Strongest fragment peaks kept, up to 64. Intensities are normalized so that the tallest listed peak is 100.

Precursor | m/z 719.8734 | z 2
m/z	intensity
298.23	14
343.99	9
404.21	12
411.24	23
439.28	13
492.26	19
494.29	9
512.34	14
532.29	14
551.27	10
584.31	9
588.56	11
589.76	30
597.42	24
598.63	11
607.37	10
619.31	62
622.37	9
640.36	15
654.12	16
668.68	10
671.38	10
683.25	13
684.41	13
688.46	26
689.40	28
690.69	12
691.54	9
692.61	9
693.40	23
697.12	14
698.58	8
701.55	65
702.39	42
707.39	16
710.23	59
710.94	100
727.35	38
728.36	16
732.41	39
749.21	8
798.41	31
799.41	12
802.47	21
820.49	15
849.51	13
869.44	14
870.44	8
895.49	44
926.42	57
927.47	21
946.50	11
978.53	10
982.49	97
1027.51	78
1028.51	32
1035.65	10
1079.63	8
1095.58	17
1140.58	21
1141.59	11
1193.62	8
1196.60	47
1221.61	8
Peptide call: IETISYISQGEAK - 0.99
Modified residues: none
Precursor error: -2.0 ppm
Bonds covered: 9 of 12
Source protein: Phosphoribosylformylglycinamidine synthase (purL, Q18CW3)
Organism: Clostridioides difficile
Annotation: 710.94 prec-H2O++; 982.49 y9; 619.31 y6; 1196.60 y11; 895.49 y8; 732.41 y7; 689.40 b6-H2O; 802.47 b7-H2O; 1095.58 y10; 707.39 b6; 820.49 b7; 532.29 y5; 439.28 b4-H2O; 404.21 y4; 1035.65 b9; 1193.62 a11; 1221.61 b11

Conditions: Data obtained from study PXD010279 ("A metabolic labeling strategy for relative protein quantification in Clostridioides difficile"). Organism: Clostridioides difficile 630. Cytosolic protein from sonicated cells, 14N sample mixed 1:1 with 15N heavy standard, SDS-PAGE with 10 gel slices, in-gel trypsin digestion, iRT peptides; nanoLC C18 80 min gradient, LTQ Orbitrap Velos Pro, top-20 DDA. Sample details: strain: 630Δerm; material: cells; extract: cytosolic protein fraction; medium: brain heart infusion (BHI) complex medium; time: late exponential phase; internal standard: 15N-labelled cells grown on 15N-CDCM. Proteolysis: trypsin. Run on LTQ Orbitrap Velos, fragmented with CID. MS2 resolution: low (0.5 m/z tolerance).